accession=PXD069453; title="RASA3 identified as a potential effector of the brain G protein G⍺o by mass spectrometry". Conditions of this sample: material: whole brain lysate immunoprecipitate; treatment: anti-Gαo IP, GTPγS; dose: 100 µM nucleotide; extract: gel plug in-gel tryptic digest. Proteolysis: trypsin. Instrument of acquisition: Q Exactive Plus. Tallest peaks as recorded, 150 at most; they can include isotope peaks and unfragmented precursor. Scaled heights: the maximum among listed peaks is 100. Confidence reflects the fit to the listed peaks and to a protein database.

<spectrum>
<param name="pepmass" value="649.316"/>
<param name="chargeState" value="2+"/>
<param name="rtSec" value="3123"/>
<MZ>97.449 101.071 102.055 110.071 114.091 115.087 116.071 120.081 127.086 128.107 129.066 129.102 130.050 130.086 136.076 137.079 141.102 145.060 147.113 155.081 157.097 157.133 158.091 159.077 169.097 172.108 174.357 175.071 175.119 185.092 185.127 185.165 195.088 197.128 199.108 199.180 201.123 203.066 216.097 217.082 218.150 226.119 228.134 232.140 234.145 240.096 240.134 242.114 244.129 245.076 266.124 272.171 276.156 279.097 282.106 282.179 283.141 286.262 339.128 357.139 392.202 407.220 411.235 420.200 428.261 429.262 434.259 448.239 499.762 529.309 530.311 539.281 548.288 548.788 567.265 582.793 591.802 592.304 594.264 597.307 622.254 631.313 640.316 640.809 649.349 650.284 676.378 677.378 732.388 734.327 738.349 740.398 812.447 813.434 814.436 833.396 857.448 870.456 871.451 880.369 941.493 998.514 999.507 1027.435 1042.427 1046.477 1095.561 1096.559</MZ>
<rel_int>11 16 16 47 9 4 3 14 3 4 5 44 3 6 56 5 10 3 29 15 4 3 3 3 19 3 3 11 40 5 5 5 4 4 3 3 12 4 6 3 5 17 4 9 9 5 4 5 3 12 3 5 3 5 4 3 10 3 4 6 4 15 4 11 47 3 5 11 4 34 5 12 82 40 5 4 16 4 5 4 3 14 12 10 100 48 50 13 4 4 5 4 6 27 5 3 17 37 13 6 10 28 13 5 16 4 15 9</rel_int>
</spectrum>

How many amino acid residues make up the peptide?
Its length is 13 residues.

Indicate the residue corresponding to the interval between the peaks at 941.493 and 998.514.
For a gap of 57.021, the match is glycine (G), with residue mass 57.021.

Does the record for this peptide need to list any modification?
None.

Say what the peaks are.
* 101.071 = internal GA-28
* 110.071 = imm. H
* 120.081 = imm. F
* 127.086 = internal PG-28
* 129.066 = internal GA
* 129.102 = internal GV-28
* 155.081 = internal PG
* 157.097 = internal GV
* 158.091 = y1-17
* 175.071 = a2
* 175.119 = y1
* 185.092 = internal SP
* 195.088 = internal GH
* 199.108 = internal TP
* 203.066 = b2
* 226.119 = internal PGA
* 242.114 = internal SPG
* 266.124 = internal AGH
* 282.106 = b3-18
* 283.141 = internal PGAG
* 339.128 = b4-18
* 357.139 = b4
* 407.220 = y7(2+)
* 411.235 = y4-17
* 420.200 = internal PGAGH
* 428.261 = y4
* 429.262 = y4 isotope
* 499.762 = y10(2+)
* 529.309 = y5
* 530.311 = y5 isotope
* 539.281 = y11-18(2+)
* 548.288 = y11(2+)
* 548.788 = y11(2+) isotope
* 567.265 = internal PGAGHF
* 582.793 = y12-18(2+)
* 591.802 = y12(2+)
* 592.304 = y12(2+) isotope
* 594.264 = a7
* 622.254 = b7
* 640.316 = parent-18(2+)
* 640.809 = parent-17(2+)
* 676.378 = y6
* 677.378 = y6 isotope
* 813.434 = y7
* 814.436 = y7 isotope
* 870.456 = y8
* 941.493 = y9
* 998.514 = y10
* 1095.561 = y11
* 1096.559 = y11 isotope

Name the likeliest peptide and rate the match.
{"DSPGAGHFTPGVR": "99%"}

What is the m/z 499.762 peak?
For m/z 499.762, the assignment is y10(2+): the last 10 residues (GAGHFTPGVR), charge 2+.